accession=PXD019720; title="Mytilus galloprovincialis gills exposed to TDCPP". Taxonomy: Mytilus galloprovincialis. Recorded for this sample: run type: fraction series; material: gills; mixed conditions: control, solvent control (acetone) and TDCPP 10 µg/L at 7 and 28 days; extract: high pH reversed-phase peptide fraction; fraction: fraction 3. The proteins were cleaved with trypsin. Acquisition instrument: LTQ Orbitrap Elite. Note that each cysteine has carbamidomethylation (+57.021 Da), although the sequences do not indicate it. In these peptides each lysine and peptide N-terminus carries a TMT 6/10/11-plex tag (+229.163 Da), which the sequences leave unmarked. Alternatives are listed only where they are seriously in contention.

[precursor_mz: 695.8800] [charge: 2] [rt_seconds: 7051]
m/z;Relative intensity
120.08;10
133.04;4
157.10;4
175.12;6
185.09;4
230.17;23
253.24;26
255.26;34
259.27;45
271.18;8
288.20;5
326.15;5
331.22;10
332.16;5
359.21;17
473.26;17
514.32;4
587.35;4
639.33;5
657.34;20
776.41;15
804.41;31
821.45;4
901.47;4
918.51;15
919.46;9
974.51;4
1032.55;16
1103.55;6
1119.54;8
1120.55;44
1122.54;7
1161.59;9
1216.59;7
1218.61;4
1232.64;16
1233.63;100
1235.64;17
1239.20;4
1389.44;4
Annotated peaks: 288.20 [y2]; 587.35 [y5]; 821.45 [y7]; 918.51 [y8]; 1032.55 [y9]; 359.21 [b1]; 473.26 [b2]; 657.34 [b4]; 804.41 [b5]; 974.51 [b7]; 1103.55 [b8]; 271.18 [y2-NH3]; 901.47 [y8-NH3]; 639.33 [b4-H2O]; 331.22 [a1]; 776.41 [a5]; 332.16 [PSF internal]; 120.08 [imm F]; 230.17 [intact tag]
Best match: ENPSFIGERL
Confidence: confident
Mods: only the fixed ones; Molecular formula: C59[13C]4H100N15[15N]O19; Monoisotopic mass: 1389.7455 Da; Error: -0.1 ppm; Explained intensity: 38%; Cleavages seen: 7 of 9; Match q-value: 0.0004; From protein: Transporter (MGAL_10B032290, A0A8B6HIQ2); Organism: Mytilus galloprovincialis; Precursor neutral mass: 1389.745 Da; Residues the ladder does not order: I6-G7, R9-L10